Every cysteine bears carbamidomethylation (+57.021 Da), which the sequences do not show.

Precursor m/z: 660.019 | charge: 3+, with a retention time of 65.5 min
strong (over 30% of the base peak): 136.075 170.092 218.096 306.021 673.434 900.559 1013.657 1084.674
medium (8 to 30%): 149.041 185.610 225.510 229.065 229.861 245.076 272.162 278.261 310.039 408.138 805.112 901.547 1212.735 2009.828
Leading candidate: NMEDYLQALNISLAVRK
Conf.: 90%
Other contenders: n/a
Mods: none | Theoretical neutral mass: 1977.0353 Da | Matched intensity: 52% | Bond coverage: 5 of 16 | Organism: Homo sapiens
What each peak is:
y10 1084.674
a2 218.096
imm(Y) 136.075
y8 900.559
y6 673.434
y9 1013.657
b2-NH3 229.065
y11 1212.735
int. EDY 408.138
int. ED 245.076

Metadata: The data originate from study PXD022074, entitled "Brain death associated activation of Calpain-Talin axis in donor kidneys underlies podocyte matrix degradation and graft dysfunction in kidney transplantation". This sample is of Homo sapiens origin. The sample: run type: fraction series; material: kidney cortex biopsy, pooled; fraction: gel slice 22. The enzyme used for digestion was trypsin. Mass spectrometer used: Q Exactive HF.